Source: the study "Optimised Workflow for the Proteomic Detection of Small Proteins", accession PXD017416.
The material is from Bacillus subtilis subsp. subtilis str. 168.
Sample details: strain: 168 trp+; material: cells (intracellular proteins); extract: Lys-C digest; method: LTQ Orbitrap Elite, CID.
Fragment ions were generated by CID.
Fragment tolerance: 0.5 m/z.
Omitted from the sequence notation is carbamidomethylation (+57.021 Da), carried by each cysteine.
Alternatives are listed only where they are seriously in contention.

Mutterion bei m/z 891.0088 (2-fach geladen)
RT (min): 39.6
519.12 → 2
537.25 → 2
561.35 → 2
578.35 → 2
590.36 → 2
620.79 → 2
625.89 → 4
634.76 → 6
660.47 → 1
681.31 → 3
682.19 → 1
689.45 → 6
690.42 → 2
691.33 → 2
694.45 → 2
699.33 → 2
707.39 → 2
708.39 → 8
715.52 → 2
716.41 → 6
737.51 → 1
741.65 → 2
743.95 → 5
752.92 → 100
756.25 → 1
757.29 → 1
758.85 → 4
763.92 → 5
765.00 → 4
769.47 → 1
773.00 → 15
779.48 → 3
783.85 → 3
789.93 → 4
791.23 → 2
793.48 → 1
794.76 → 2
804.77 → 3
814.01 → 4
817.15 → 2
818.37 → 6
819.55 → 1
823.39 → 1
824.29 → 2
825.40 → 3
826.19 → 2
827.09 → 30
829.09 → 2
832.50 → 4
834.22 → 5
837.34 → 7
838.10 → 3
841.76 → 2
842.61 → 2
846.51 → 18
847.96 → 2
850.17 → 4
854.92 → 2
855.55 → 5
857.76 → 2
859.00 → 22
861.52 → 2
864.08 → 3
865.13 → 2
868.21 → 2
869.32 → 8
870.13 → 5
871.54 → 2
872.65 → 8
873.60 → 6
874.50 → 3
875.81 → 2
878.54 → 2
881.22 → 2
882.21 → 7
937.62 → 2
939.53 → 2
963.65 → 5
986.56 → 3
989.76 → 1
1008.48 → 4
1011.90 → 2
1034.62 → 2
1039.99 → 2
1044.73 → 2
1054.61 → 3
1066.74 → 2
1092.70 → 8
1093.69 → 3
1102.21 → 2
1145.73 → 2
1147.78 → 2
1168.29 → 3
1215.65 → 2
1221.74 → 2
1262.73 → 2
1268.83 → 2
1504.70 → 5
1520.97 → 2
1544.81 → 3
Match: [Delta:H(2)C(2)]-AGLIRVTPEELRAMAK, 0.30 / something else, 0.70
Ion assignments: 689.45 = y6; 690.42 = y6 13C; 708.39 = b13-17(2+) or b13-18(2+); 818.37 = y7; 819.55 = y7 13C; 963.65 = b9; 1044.73 = y9; 1092.70 = b10; 1093.69 = b10 13C